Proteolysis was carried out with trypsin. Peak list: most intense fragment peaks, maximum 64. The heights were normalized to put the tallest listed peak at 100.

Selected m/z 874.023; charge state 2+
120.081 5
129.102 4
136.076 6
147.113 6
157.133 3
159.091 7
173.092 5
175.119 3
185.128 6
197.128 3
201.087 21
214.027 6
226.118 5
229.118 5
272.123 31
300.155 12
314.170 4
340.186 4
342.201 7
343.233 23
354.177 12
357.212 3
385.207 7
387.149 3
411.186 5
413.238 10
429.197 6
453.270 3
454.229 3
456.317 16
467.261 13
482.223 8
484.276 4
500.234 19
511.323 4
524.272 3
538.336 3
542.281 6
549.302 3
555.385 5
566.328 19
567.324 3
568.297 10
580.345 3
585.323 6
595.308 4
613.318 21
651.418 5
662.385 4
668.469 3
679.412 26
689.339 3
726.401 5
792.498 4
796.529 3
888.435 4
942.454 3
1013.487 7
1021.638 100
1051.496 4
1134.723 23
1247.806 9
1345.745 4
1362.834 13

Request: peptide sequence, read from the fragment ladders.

Taking the precursor at m/z 874.023 with its charge of 2+, we get a neutral mass of 1746.031 Da.

y fragments, read from the C-terminus, starting with one water and one proton (19.018):
y1 147.113: +128.095 = K
y3 343.233: +196.120 = a gap, perhaps P + V
y4 456.317: +113.084 = L/I
y5 555.385: +99.068 = V
y6 668.469: +113.084 = L/I
y7 796.529: +128.060 = Q
y9 1021.638: +225.109 = a gap, perhaps P + Q
y10 1134.723: +113.085 = L/I
y11 1247.806: +113.083 = L/I
y12 1362.834: +115.028 = D
Mass difference, last y ion to MH+: 384.20 = an open gap

Beginning at a proton (1.007), read the b ions from the N-terminus:
b2 201.087: +200.080 = a gap, perhaps A + E
b3 272.123: +71.036 = A
b4 385.207: +113.084 = L/I
b5 500.234: +115.027 = D
b6 613.318: +113.084 = L/I
b7 726.401: +113.083 = L/I

From these steps alone: (200.080 Da)ALDLL(225.109 Da)QLVL(196.120 Da)K. Mass does not tell L from I, so L stands for either.

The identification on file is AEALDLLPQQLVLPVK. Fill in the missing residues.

AE accounts for the 200.080 gap (calc. 200.080).
PQ accounts for the 225.109 gap (calc. 225.111).
PV accounts for the 196.120 gap (calc. 196.121).
The peptide's calculated mass is 1746.029 Da.

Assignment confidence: 0.99
Matched peaks: y1-H2O 129.102, y1 147.113, AL-CO internal 157.133, a2 173.092, AL internal 185.128, PV internal 197.128, b2 201.087, PQ internal 226.118, LD internal 229.118, b3 272.123, ALD internal 300.155, EAL internal 314.170, LDL internal 342.201, y3 343.233, PQQ internal 354.177, a4 357.212, b4 385.207, ALDL internal 413.238, EALD internal 429.197, y4 456.317, LPQQ internal 467.261, b5-H2O 482.223, b5 500.234, y9(2+) 511.323, y5 555.385, PQQLV internal 566.328, a6 585.323, b6-H2O 595.308, b6 613.318, y6 668.469, PQQLVL internal 679.412, b7 726.401, y7 796.529, y9 1021.638, y10 1134.723, y11 1247.806, y12 1362.834